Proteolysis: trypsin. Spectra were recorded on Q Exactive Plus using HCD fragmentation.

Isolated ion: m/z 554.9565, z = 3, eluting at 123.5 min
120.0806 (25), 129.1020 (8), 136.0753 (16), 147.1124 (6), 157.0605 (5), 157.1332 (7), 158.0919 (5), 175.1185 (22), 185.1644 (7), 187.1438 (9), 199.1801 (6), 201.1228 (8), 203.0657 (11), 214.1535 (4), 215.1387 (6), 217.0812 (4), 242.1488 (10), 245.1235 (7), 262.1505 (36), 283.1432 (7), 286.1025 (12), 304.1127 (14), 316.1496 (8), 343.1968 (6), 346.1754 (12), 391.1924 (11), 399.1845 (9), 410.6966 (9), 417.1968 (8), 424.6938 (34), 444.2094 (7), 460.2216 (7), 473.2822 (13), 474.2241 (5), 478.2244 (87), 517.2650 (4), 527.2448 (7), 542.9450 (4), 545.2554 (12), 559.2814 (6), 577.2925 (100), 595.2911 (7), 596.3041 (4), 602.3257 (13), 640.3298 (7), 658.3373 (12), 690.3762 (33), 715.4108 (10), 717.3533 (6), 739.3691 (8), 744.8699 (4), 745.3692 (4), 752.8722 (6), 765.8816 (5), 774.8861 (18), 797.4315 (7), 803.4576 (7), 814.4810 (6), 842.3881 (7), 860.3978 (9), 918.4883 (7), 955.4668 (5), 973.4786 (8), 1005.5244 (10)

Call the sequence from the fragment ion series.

The precursor at m/z 554.9565 with charge 3+ has a neutral mass of 1661.848 Da.

Start at 19.018 (water plus a proton) and follow the y series from the C-terminus:
y1 175.1185: +156.1007 = R
y2 262.1505: +87.0320 = S
y3 391.1924: +129.0419 = E
y4 478.2244: +87.0320 = S
y5 577.2925: +99.0681 = V
y6 690.3762: +113.0837 = L/I
y7 803.4576: +113.0814 = L/I
y8 918.4883: +115.0307 = D
y9 1005.5244: +87.0361 = S
MH+ - last y ion: 657.33 = a gap, not read here

With a proton (1.007) as the starting point, the b ladder from the N-terminus reads:
b2 203.0657: +202.0584 = a gap that could be A + M, or D + S
b3 304.1127: +101.0470 = T
b4 417.1968: +113.0841 = L/I
b5 545.2554: +128.0586 = Q
b6 658.3373: +113.0819 = L/I
b7 745.3692: +87.0319 = S
b8 860.3978: +115.0286 = D
b9 973.4786: +113.0808 = L/I

The steps fix [gap 202.0584]TLQLSDLLVSESR, where a mass stands for residues that they leave open. I and L are not distinguished.

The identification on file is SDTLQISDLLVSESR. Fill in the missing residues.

The gap of 202.0584 is SD, calculated 202.059.
Calculated mass 1661.847 Da; observed 1661.848 Da.

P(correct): 99%
Fragment annotation: {"577.2925": "y5", "478.2244": "y4", "262.1505": "y2", "690.3762": "y6", "175.1185": "y1", "304.1127": "b3", "545.2554": "b5", "658.3373": "b6", "286.1025": "b3-H2O", "391.1924": "y3", "203.0657": "b2", "1005.5244": "y9", "242.1488": "int. LQ", "399.1845": "b4-H2O", "187.1438": "int. TL-CO", "860.3978": "b8", "201.1228": "int. IS", "316.1496": "int. ISD", "417.1968": "b4", "973.4786": "b9", "527.2448": "b5-H2O", "245.1235": "y2-NH3", "842.3881": "b8-H2O", "444.2094": "int. QISD", "640.3298": "b6-H2O", "918.4883": "y8", "803.4576": "y7", "215.1387": "int. TL", "343.1968": "int. TLQ", "559.2814": "y5-H2O", "955.4668": "b9-H2O", "158.0919": "y1-NH3", "745.3692": "b7", "217.0812": "int. DT", "214.1535": "int. LQ-CO"}